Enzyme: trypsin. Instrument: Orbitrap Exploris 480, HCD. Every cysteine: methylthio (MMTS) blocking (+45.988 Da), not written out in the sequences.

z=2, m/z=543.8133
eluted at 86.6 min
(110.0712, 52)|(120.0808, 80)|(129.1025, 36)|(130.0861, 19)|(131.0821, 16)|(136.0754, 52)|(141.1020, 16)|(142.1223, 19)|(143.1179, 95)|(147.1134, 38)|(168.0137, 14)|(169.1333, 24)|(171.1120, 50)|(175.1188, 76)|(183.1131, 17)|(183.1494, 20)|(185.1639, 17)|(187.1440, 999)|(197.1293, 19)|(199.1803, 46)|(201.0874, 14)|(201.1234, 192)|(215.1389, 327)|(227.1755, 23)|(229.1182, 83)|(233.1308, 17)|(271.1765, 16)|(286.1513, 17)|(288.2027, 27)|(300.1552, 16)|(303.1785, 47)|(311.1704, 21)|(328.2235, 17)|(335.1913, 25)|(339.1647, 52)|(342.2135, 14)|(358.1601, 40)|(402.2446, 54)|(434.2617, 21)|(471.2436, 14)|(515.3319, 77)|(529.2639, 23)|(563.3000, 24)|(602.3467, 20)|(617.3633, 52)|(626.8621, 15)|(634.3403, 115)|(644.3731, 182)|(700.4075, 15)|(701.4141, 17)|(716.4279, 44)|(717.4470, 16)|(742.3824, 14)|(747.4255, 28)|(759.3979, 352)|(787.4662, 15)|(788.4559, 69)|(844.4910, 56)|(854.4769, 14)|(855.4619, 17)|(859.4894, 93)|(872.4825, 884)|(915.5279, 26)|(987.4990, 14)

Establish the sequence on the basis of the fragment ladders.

Precursor record: m/z 543.8133 | charge 2+ | neutral mass 1085.612 Da.

y ladder (C-terminus first), start = water + proton (19.018):
y1 175.1188: +156.1010 = R
y2 303.1785: +128.0597 = Q
y3 402.2446: +99.0661 = V
y4 515.3319: +113.0873 = L/I
y5 644.3731: +129.0412 = E
y6 759.3979: +115.0248 = D
y7 872.4825: +113.0846 = L/I
Intact peptide (MH+) less the final y ion: 214.14 = a gap (could be L/I + T, in either order)

b ions in order from the N-terminus, measured from a proton (1.007):
b2 215.1389: +214.1316 = a gap (could be L/I + T, in either order)
b3 328.2235: +113.0846 = L/I

Putting the steps together: [214.1316]LDELVQR. This is not a full sequence. Read L as L or I.

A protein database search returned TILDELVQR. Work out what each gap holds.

TI weighs 214.132, for the gap of 214.1316.
Peptide mass: 1085.608 Da (calculated).

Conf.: 99%
Fragment assignments: 187.1440 = a2, 872.4825 = y7, 759.3979 = y6, 215.1389 = b2, 201.1234 = internal-LD-CO, 644.3731 = y5, 229.1182 = internal-LD, 515.3319 = y4, 175.1188 = y1, 402.2446 = y3, 303.1785 = y2, 199.1803 = internal-IL-CO, 358.1601 = internal-LDE, 227.1755 = internal-IL, 197.1293 = b2-H2O, 328.2235 = b3, 855.4619 = y7-NH3, 286.1513 = y2-NH3, 854.4769 = y7-H2O, 471.2436 = internal-ILDE
Apparently also in the isolation window: GLAGAVSELLR, charge 2, m/z 543.32; its peaks: 171.1120 = b2, 288.2027 = y2, 617.3633 = y5, 716.4279 = y6, 787.4662 = y7, 844.4910 = y8, 915.5279 = y9